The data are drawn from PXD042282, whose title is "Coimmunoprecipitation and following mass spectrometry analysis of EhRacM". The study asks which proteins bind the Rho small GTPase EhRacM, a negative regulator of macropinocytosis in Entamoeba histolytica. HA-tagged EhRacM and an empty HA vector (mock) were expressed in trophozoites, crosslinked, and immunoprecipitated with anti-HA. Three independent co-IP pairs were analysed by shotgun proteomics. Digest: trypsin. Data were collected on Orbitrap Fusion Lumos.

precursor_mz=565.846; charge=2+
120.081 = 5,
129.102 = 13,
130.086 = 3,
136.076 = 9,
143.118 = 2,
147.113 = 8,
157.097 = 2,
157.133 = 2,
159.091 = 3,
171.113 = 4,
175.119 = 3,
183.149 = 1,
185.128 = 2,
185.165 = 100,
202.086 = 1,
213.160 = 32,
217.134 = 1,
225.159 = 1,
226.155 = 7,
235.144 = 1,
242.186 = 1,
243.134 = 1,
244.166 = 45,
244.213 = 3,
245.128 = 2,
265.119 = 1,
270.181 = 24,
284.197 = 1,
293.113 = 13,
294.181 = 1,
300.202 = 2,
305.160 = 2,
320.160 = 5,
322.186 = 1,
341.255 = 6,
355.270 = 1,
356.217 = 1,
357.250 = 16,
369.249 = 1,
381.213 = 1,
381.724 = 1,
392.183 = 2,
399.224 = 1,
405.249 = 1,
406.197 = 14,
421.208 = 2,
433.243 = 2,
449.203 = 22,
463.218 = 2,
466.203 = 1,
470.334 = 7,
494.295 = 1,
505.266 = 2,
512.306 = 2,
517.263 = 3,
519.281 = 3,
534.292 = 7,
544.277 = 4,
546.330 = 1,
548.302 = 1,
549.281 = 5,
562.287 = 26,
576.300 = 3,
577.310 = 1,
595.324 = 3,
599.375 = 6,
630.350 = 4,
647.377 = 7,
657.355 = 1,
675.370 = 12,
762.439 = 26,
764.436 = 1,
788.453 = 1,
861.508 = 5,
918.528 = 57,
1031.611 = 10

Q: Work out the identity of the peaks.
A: 147.113 is y1 +K; 244.166 is y2 +P; 357.250 is y3 +L; 470.334 is y4 +I; 599.375 is y5 +E; 762.439 is y6 +Y; 381.724 is y6 2+; 861.508 is y7 +V; 918.528 is y8 +G; 1031.611 is y9 +L; 213.160 is b2 +VL; 270.181 is b3 +G; 369.249 is b4 +V; 129.102 is y1-H2O; 130.086 is y1-NH3; 226.155 is y2-H2O; 185.165 is a2; 242.186 is a3; 341.255 is a4; 143.118 is internal LG-CO; 157.097 is internal GV; 171.113 is internal LG; 243.134 is internal EI; 265.119 is internal YE-CO; 293.113 is internal YE; 320.160 is internal GVY; 356.217 is internal EIL; 392.183 is internal VYE; 406.197 is internal YEI; 433.243 is internal LGVY; 449.203 is internal GVYE; 505.266 is internal VYEI; 519.281 is internal YEIL; 136.076 is Y immonium

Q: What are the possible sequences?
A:
#1 VLGVYEILPK: 0.99